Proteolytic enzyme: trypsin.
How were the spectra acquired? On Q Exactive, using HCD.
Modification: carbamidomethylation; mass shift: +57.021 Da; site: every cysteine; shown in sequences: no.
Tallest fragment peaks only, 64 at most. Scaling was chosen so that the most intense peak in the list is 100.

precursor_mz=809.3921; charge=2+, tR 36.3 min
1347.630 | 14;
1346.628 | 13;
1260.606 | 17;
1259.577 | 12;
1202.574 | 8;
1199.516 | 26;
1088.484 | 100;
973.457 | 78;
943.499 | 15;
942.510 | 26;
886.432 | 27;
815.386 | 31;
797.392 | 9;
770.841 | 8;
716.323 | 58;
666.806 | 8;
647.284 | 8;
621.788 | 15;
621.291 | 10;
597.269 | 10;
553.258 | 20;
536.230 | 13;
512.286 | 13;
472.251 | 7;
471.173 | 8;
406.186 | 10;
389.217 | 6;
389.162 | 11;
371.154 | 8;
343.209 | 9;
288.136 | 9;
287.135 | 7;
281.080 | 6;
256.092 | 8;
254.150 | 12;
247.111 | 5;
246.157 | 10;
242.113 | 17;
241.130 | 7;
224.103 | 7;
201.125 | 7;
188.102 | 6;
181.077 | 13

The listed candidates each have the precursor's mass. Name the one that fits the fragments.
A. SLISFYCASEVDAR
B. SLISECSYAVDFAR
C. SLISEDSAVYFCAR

C
Tally of matched b and y ions: 2 for A, 3 for B and 9 for C.

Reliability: 0.90
Assignments: y_2 +AR at 246.16 | y_3 +C at 406.19 | y_4 +F at 553.26 | y_5 +Y at 716.32 | y_6 +V at 815.39 | y_7 +A at 886.43 | y_8 +S at 973.46 | y_9 +D at 1088.48 | b_2 +SL at 201.13 | y_3-NH3 at 389.16 | y_4-NH3 at 536.23 | y_10-H2O at 1199.52 | int YFC at 471.17